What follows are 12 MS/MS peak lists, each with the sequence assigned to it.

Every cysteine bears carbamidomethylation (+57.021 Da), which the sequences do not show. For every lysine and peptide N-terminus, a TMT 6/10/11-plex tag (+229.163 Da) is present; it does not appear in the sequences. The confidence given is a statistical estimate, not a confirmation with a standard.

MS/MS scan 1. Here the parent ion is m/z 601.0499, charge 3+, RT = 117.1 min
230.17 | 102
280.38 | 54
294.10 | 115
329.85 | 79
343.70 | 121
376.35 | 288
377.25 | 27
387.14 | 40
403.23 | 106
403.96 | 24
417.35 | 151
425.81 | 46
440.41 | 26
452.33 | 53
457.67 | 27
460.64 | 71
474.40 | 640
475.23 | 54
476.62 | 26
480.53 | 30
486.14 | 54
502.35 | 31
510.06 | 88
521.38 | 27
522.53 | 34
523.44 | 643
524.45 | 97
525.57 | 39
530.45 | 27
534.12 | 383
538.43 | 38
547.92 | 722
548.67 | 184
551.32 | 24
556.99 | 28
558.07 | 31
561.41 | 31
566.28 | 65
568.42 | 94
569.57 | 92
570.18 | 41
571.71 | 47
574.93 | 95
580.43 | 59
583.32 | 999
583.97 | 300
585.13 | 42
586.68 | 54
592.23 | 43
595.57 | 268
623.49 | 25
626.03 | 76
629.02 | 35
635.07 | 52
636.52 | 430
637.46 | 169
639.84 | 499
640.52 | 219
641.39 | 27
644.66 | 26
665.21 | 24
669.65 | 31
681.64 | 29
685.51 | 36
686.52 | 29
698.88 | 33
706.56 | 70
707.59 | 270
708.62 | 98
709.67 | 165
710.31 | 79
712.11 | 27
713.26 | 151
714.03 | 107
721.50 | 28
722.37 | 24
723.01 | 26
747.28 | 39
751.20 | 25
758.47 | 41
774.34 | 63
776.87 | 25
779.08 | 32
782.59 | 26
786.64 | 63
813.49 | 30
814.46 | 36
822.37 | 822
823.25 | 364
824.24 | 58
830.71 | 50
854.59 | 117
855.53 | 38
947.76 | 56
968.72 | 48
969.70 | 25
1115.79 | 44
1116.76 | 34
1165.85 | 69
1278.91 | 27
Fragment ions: [(376.35, "y1"), (523.44, "y2"), (636.52, "y3"), (707.59, "y4"), (854.59, "y5"), (968.72, "y6"), (1115.79, "y7"), (343.70, "b2++"), (417.35, "b3++"), (947.76, "b4"), (474.40, "b4++"), (547.92, "b5++"), (1165.85, "b6"), (583.32, "b6++"), (1278.91, "b7"), (639.84, "b7++"), (377.25, "y1 13C"), (524.45, "y2 13C"), (637.46, "y3 13C"), (708.62, "y4 13C"), (855.53, "y5 13C"), (969.70, "y6 13C"), (1116.76, "y7 13C")]
Match: KVFNFALFK
Estimated confidence: confident, 99%
Not ruled out: nothing close

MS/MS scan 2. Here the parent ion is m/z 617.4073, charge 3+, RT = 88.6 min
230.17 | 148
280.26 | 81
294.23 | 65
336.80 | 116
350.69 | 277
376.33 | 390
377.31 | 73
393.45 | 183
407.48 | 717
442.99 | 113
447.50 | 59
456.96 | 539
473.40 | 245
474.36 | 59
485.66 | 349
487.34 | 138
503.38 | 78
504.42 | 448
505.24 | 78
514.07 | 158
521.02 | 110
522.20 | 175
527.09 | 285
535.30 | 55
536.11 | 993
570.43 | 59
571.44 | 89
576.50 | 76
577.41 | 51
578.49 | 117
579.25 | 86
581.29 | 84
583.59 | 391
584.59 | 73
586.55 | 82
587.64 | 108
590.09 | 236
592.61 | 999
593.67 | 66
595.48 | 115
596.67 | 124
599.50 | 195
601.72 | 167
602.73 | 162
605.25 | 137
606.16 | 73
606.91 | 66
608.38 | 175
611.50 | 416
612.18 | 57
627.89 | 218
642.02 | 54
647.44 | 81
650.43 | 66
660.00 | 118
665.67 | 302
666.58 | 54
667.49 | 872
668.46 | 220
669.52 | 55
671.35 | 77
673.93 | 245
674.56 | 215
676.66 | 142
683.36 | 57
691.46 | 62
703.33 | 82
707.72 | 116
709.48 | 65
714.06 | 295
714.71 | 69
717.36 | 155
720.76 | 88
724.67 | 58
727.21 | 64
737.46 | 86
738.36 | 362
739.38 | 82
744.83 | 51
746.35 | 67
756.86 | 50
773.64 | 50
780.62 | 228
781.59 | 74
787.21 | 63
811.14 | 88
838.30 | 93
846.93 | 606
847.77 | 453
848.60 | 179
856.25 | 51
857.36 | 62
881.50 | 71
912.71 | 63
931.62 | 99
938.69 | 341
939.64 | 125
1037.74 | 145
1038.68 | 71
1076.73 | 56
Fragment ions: [(376.33, "y1"), (504.42, "y2"), (667.49, "y3"), (780.62, "y4"), (938.69, "y6"), (1037.74, "y7"), (587.64, "b1"), (407.48, "b3++"), (912.71, "b4"), (456.96, "b4++"), (485.66, "b5++"), (536.11, "b6++"), (592.61, "b7++"), (673.93, "b8++"), (738.36, "b9++"), (487.34, "y2-NH3"), (650.43, "y3-NH3"), (527.09, "b6-H2O++"), (583.59, "b7-H2O++"), (611.50, "parent-H2O+++"), (377.31, "y1 13C"), (505.24, "y2 13C"), (668.46, "y3 13C"), (781.59, "y4 13C"), (939.64, "y6 13C"), (1038.68, "y7 13C")]
Match: KLLVGTLYQK
Estimated confidence: confident, 99%
Not ruled out: nothing close

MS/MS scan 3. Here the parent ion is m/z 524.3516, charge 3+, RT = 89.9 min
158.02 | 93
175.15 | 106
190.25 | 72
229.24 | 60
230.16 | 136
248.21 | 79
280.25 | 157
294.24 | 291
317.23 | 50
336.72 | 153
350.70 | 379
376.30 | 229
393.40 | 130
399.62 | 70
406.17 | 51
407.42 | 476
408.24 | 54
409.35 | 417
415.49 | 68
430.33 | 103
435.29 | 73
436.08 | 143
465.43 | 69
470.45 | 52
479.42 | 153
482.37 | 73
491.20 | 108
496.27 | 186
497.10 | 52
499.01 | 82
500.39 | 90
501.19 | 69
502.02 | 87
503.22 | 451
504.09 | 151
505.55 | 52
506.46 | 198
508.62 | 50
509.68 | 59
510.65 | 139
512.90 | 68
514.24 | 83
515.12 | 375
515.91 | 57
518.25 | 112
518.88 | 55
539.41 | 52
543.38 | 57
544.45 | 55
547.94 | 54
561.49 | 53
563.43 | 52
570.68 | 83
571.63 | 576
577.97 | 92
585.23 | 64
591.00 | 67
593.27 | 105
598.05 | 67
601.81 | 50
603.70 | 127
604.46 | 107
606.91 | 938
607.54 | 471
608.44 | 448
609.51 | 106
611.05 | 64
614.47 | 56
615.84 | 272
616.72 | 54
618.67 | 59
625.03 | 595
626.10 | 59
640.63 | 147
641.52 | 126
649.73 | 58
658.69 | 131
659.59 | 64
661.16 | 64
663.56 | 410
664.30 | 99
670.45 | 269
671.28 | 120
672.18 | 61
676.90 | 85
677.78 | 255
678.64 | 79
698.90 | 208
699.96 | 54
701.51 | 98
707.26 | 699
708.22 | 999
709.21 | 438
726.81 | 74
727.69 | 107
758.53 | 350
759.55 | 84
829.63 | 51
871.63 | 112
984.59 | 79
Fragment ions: [(175.15, "y1"), (430.33, "y4"), (543.38, "y5"), (614.47, "y6"), (701.51, "y7"), (758.53, "y8"), (871.63, "y9"), (984.59, "y10"), (294.24, "b1++"), (407.42, "b3++"), (479.42, "b5++"), (515.12, "b6++"), (571.63, "b7++"), (606.91, "b8++"), (663.56, "b9++"), (698.90, "b10++"), (158.02, "y1-NH3"), (436.08, "b4++ or y9++"), (759.55, "y8 13C")]
Match: KLLGSALALAR
Estimated confidence: confident, 99%
Not ruled out: nothing close

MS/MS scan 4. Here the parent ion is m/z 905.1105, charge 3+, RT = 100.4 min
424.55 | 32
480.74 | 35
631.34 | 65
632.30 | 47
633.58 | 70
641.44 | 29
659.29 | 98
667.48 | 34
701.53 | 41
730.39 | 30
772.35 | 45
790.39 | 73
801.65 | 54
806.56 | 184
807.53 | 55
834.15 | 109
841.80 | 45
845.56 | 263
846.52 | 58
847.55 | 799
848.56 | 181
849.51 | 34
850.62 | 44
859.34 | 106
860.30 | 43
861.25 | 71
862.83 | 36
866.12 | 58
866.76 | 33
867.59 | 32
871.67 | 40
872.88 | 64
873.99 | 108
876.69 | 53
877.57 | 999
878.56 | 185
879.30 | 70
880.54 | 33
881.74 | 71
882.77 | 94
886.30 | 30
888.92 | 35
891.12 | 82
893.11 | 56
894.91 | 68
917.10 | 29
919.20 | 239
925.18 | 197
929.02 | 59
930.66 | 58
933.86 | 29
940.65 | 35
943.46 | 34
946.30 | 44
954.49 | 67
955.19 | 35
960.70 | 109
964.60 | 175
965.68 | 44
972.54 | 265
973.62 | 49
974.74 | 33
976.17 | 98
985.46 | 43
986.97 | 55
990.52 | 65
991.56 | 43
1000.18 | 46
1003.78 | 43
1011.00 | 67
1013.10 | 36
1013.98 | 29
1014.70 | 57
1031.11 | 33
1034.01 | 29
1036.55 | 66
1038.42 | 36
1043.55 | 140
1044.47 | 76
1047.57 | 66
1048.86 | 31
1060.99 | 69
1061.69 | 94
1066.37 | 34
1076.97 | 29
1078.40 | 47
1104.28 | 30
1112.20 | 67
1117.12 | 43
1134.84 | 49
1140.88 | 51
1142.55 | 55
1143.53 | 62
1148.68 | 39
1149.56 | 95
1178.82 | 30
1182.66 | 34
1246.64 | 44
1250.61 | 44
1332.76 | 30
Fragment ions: [(847.55, "y5"), (960.70, "y6"), (1047.57, "y7"), (1178.82, "y8"), (919.20, "y15++"), (806.56, "b6"), (1246.64, "b11"), (834.15, "b15++"), (925.18, "b17-H2O++"), (877.57, "b7 or b16++"), (807.53, "b6 13C"), (848.56, "y5 13C")]
Match: GGDYALAPGSQSSDMSLPDCKV
Estimated confidence: probable, 90%
Not ruled out: nothing close

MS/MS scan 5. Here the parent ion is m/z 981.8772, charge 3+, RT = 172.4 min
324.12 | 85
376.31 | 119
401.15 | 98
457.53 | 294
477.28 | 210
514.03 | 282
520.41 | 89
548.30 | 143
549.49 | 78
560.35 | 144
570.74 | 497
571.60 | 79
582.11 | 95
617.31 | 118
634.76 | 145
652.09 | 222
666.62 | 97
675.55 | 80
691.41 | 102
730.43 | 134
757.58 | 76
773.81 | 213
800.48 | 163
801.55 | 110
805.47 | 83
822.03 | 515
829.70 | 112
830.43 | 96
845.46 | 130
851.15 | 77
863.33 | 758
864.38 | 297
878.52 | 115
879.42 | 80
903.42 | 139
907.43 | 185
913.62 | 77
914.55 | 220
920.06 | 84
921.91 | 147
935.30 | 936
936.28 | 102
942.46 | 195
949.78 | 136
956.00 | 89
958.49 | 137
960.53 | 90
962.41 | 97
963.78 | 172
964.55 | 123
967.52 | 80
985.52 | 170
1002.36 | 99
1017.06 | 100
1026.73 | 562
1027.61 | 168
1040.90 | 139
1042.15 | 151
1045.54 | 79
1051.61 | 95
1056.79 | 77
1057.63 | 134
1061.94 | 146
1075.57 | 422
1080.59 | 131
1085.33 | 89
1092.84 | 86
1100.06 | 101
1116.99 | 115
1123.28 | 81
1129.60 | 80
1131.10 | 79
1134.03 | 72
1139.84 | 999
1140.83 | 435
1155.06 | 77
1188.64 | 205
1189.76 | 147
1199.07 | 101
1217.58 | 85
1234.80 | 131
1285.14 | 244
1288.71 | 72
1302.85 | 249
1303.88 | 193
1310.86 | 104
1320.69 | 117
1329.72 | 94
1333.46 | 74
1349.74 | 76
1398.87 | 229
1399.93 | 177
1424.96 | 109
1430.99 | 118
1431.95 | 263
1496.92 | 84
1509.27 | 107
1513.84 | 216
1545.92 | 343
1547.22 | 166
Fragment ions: [(376.31, "y3"), (477.28, "y4"), (548.30, "y5"), (863.33, "y8"), (1075.57, "y10"), (1188.64, "y11"), (1398.87, "y13"), (1513.84, "y14"), (757.58, "y14++"), (800.48, "b5"), (913.62, "b6"), (1026.73, "b7"), (1139.84, "b8"), (1302.85, "b9"), (1430.99, "b10"), (1545.92, "b11"), (878.52, "b13++"), (935.30, "b14++"), (1134.03, "b18++"), (845.46, "y8-H2O"), (958.49, "y9-H2O"), (864.38, "y8 13C"), (1027.61, "b7 13C"), (1140.83, "b8 13C"), (1189.76, "y11 13C"), (1303.88, "b9 13C"), (1399.93, "y13 13C")]
Match: DTLQLLLLYQDPLLVLGEEATNSR
Estimated confidence: confident, 99%
Not ruled out: nothing close

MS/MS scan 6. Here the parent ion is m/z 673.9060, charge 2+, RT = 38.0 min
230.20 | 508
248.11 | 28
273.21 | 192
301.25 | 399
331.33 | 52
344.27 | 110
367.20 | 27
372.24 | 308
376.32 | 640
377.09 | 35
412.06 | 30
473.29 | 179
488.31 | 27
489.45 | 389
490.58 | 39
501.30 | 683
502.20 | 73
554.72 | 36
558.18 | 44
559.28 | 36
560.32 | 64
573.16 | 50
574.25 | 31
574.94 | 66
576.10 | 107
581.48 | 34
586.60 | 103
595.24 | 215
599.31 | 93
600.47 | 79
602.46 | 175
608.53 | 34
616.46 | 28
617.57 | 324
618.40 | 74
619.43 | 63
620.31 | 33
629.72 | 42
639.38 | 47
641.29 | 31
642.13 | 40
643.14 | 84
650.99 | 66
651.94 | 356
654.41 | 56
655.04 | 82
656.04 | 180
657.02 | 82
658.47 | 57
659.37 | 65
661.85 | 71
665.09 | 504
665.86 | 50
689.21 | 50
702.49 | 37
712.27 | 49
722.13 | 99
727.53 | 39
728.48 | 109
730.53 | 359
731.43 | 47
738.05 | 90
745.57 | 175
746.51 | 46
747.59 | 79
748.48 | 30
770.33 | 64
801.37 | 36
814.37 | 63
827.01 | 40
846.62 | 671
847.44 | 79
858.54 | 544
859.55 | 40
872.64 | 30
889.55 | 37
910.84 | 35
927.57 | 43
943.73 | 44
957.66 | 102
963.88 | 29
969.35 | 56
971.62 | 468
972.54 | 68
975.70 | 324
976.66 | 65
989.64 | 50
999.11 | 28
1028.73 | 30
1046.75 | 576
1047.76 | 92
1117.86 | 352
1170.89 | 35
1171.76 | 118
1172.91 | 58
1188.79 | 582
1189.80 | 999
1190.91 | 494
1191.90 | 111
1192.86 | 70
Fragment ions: [(376.32, "y1"), (489.45, "y2"), (617.57, "y3"), (745.57, "y4"), (846.62, "y5"), (975.70, "y6"), (1046.75, "y7"), (301.25, "b1"), (372.24, "b2"), (501.30, "b3"), (602.46, "b4"), (730.53, "b5"), (858.54, "b6"), (971.62, "b7"), (727.53, "y4-H2O"), (728.48, "y4-NH3"), (957.66, "y6-H2O"), (1028.73, "y7-H2O"), (273.21, "a1"), (344.27, "a2"), (473.29, "a3"), (702.49, "a5"), (665.09, "parent-H2O++"), (490.58, "y2 13C"), (502.20, "b3 13C"), (618.40, "y3 13C"), (731.43, "b5 13C"), (746.51, "y4 13C"), (847.44, "y5 13C"), (859.55, "b6 13C"), (972.54, "b7 13C"), (976.66, "y6 13C"), (1047.76, "y7 13C")]
Match: AAETQQLK
Estimated confidence: confident, 99%
Not ruled out: nothing close

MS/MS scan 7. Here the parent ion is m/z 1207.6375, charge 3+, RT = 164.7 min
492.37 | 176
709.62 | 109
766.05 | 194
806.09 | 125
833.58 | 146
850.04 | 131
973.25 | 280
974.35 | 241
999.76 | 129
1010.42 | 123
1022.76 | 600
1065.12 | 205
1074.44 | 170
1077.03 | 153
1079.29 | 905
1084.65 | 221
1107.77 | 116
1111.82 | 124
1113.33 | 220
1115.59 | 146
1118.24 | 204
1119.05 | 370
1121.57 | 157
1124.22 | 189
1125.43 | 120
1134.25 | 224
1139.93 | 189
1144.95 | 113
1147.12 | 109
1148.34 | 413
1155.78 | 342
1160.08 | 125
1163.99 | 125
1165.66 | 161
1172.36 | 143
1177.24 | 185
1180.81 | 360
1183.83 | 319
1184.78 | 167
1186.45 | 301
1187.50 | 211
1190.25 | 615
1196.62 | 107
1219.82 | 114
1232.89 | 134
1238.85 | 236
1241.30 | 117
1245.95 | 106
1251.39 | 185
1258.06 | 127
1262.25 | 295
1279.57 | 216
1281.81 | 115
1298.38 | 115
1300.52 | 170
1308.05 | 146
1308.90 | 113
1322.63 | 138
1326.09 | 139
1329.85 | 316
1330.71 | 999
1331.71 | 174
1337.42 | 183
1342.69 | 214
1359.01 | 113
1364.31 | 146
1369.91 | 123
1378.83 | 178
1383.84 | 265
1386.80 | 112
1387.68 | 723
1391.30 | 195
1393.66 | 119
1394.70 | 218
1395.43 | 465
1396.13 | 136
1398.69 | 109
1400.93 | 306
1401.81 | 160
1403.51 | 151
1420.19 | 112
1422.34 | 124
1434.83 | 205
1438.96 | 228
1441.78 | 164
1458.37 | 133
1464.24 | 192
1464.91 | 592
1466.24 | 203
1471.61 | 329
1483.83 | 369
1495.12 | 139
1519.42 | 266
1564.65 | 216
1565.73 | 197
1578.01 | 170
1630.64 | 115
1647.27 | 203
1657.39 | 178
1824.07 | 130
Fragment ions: [(1121.57, "y7"), (1464.91, "y10"), (1578.01, "y11"), (1219.82, "y19++"), (1329.85, "y21++"), (1395.43, "y22++"), (492.37, "b2"), (1183.83, "b9"), (709.62, "b11++"), (766.05, "b12++"), (973.25, "b16++"), (1022.76, "b17++"), (1079.29, "b18++"), (1177.24, "b20++"), (1165.66, "b9-H2O"), (1184.78, "b9 13C")]
Match: FDGILGMGYPHISVNNVLPVFDNLM[Oxidation]QQK
Estimated confidence: probable, 90%
Not ruled out: nothing close

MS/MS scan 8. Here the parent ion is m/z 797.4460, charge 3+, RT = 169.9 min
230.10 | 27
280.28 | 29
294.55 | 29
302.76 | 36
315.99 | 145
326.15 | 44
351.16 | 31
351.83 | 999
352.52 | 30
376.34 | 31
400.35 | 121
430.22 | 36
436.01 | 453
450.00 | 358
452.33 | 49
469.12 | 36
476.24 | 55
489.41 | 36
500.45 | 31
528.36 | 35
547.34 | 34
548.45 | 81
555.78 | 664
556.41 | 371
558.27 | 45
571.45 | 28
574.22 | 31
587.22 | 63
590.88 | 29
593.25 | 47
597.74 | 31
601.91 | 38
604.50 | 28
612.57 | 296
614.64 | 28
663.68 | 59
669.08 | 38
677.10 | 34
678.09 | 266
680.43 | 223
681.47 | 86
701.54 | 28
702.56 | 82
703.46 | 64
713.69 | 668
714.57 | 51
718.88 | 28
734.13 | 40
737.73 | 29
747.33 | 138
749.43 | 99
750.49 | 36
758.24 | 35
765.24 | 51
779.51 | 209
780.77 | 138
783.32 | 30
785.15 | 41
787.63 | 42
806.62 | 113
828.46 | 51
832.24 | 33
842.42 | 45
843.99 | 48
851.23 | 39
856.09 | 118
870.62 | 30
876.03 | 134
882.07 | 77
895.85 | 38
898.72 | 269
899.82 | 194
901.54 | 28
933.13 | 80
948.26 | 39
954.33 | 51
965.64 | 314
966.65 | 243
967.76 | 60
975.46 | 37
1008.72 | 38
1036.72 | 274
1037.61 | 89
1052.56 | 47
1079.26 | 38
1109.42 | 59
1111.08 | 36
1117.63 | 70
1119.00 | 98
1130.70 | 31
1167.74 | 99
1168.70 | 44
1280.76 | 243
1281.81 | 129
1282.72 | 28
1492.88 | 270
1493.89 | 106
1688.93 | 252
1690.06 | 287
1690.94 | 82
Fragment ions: [(680.43, "y6"), (779.51, "y7"), (965.64, "y8"), (1036.72, "y9"), (1167.74, "y10"), (1280.76, "y11"), (1492.88, "y13"), (747.33, "y13++"), (1688.93, "y15"), (702.56, "b2"), (351.83, "b2++"), (400.35, "b3++"), (898.72, "b4"), (450.00, "b4++"), (555.78, "b6++"), (612.57, "b7++"), (678.09, "b8++"), (713.69, "b9++"), (806.62, "b10++"), (856.09, "b11++"), (870.62, "a4"), (681.47, "y6 13C"), (966.65, "y8 13C"), (1037.61, "y9 13C"), (1168.70, "y10 13C"), (1281.81, "y11 13C"), (1493.89, "y13 13C"), (1690.06, "y15 13C")]
Match: KDPVPDLMAWVSSFAIR
Estimated confidence: confident, 99%
Not ruled out: nothing close

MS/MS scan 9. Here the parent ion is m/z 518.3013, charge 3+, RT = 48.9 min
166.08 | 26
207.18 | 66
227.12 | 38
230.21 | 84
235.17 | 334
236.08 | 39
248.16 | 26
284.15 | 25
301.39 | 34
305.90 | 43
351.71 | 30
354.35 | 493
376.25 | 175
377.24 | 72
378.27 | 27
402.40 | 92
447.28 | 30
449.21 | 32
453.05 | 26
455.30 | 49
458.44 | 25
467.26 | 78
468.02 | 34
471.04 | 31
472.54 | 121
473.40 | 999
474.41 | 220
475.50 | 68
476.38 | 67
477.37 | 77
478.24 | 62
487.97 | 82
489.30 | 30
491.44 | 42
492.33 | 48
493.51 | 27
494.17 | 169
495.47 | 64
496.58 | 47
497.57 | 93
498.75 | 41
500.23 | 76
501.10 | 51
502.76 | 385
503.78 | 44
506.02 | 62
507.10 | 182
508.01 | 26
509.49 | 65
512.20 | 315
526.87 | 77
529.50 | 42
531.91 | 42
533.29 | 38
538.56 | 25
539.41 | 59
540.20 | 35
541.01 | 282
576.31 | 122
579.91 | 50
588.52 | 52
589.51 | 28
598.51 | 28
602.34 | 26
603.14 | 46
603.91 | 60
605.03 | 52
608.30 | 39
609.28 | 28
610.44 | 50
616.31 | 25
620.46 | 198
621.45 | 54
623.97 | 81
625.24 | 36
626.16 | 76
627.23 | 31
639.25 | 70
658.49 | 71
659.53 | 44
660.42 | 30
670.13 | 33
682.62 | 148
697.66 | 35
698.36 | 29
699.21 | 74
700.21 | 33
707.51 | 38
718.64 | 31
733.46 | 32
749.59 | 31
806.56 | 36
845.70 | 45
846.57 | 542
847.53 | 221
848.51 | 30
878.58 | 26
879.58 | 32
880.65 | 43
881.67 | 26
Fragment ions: [(376.25, "y1"), (610.44, "y3"), (707.51, "y4"), (354.35, "y4++"), (576.31, "y8++"), (301.39, "b1"), (402.40, "b2"), (620.46, "b4"), (846.57, "b6"), (472.54, "b7++"), (473.40, "y2 or b3"), (541.01, "y7++ or b8++"), (621.45, "b4 13C"), (847.53, "b6 13C")]
Match: ATAFPEPHPK
Estimated confidence: confident, 99%
Not ruled out: nothing close

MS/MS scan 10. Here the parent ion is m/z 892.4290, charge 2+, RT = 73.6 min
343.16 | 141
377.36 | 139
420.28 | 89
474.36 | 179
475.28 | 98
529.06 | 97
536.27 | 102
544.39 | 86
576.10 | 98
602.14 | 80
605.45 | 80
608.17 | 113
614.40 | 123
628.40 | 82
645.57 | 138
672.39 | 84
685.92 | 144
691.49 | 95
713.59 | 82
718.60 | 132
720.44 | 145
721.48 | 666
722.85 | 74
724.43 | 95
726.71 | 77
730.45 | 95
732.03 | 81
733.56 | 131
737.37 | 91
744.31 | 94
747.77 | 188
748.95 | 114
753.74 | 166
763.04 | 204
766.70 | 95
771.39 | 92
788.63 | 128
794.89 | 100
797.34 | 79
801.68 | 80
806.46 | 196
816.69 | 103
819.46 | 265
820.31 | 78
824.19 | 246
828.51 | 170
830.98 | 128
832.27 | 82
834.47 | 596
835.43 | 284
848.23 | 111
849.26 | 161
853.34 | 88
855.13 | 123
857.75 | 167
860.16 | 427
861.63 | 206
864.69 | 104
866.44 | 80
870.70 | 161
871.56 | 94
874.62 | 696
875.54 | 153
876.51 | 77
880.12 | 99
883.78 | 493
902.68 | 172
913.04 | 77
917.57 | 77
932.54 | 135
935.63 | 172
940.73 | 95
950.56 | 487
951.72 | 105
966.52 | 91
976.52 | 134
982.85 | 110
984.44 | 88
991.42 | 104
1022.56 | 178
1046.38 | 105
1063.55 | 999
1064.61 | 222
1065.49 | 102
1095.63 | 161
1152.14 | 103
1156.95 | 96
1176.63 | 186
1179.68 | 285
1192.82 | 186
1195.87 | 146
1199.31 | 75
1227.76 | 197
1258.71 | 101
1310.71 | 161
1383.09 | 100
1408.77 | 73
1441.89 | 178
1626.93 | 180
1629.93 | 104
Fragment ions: [(420.28, "y4"), (721.48, "y7"), (950.56, "y9"), (1179.68, "y11"), (1310.71, "y12"), (474.36, "b2"), (605.45, "b3"), (834.47, "b5"), (1063.55, "b7"), (1176.63, "b8"), (819.46, "y8-NH3"), (932.54, "y9-H2O"), (691.49, "a4"), (806.46, "a5"), (883.78, "parent-H2O++"), (820.31, "y8-NH3 13C"), (835.43, "b5 13C"), (951.72, "y9 13C"), (1064.61, "b7 13C")]
Match: LMMNDNDISTSASR
Estimated confidence: confident, 99%
Not ruled out: nothing close

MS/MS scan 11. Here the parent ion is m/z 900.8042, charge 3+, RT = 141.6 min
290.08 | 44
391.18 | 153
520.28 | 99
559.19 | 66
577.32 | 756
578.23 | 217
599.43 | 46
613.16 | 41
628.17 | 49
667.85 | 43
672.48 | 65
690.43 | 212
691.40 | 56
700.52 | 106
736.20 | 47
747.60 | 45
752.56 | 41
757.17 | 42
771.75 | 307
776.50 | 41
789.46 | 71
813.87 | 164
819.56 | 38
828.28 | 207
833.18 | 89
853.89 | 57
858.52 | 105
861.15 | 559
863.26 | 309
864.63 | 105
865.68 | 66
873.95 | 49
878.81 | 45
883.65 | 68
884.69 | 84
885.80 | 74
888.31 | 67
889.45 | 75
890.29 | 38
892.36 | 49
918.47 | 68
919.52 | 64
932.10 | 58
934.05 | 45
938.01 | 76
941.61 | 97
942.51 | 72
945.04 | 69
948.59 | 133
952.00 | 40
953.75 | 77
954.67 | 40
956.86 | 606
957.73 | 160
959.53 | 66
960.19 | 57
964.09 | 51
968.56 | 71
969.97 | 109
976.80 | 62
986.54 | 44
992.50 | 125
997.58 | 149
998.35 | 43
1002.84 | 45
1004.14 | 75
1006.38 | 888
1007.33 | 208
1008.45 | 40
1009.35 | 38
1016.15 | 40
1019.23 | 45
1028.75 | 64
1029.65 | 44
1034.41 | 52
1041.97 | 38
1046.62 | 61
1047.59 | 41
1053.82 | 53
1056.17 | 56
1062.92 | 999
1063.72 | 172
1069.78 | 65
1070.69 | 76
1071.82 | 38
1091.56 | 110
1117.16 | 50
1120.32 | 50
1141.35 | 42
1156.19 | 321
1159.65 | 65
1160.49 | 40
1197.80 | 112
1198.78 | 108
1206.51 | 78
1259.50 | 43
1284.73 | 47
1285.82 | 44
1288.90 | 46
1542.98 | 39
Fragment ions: [(391.18, "y3"), (520.28, "y4"), (577.32, "y5"), (690.43, "y6"), (789.46, "y7"), (918.47, "y8"), (1046.62, "y9"), (1159.65, "y10"), (752.56, "y13++"), (700.52, "b4"), (941.61, "b6"), (1069.78, "b7"), (1197.80, "b8"), (1284.73, "b9"), (771.75, "b11++"), (828.28, "b12++"), (956.86, "b14++"), (1006.38, "b15++"), (1062.92, "b16++"), (1091.56, "b17++"), (578.23, "y5 13C"), (691.40, "y6 13C"), (942.51, "b6 13C"), (1047.59, "y9 13C"), (1160.49, "y10 13C"), (1285.82, "b9 13C")]
Match: TLQQLQQQSQELQEVLGETDR
Estimated confidence: confident, 99%
Not ruled out: nothing close

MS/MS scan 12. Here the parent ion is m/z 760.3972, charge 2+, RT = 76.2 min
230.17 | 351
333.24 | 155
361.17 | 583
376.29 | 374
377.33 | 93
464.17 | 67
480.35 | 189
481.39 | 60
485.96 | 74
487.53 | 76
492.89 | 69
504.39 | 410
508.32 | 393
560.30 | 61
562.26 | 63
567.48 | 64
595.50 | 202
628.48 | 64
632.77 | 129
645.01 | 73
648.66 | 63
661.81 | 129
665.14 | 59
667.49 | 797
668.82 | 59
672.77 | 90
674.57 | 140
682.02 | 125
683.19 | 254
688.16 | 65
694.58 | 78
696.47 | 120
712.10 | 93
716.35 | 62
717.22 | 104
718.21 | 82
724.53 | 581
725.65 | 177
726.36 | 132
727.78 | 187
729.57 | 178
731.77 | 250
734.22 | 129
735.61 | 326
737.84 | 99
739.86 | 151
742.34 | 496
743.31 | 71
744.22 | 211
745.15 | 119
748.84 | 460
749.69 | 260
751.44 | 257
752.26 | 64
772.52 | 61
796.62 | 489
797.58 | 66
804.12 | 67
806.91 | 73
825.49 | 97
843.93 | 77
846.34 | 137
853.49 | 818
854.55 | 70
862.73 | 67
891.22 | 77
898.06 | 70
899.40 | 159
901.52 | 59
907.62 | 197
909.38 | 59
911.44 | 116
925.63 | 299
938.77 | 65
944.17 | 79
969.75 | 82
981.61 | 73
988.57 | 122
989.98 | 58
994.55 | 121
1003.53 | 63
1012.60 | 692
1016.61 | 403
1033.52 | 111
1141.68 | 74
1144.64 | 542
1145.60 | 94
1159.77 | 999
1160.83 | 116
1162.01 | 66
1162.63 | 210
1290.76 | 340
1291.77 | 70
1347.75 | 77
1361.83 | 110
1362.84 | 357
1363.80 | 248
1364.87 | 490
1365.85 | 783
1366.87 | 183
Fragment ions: [(376.29, "y1"), (504.39, "y2"), (667.49, "y3"), (796.62, "y4"), (925.63, "y5"), (1012.60, "y6"), (1159.77, "y7"), (361.17, "b1"), (508.32, "b2"), (595.50, "b3"), (724.53, "b4"), (853.49, "b5"), (1016.61, "b6"), (1144.64, "b7"), (487.53, "y2-NH3"), (907.62, "y5-H2O"), (994.55, "y6-H2O"), (1141.68, "y7-H2O"), (333.24, "a1"), (480.35, "a2"), (567.48, "a3"), (696.47, "a4"), (988.57, "a6"), (751.44, "parent-H2O++"), (377.33, "y1 13C"), (725.65, "b4 13C"), (797.58, "y4 13C"), (854.55, "b5 13C"), (1145.60, "b7 13C"), (1160.83, "y7 13C")]
Match: MFSEEYQK
Estimated confidence: confident, 99%
Not ruled out: nothing close

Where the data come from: Species of origin: Mus musculus. Sample conditions: strain: RAW 264.7; material: macrophage cells; extract: streptavidin enrichment of probe-crosslinked proteins. The enzyme used for digestion was trypsin. Fragmentation = CID. Fragment tolerance: 0.5 m/z.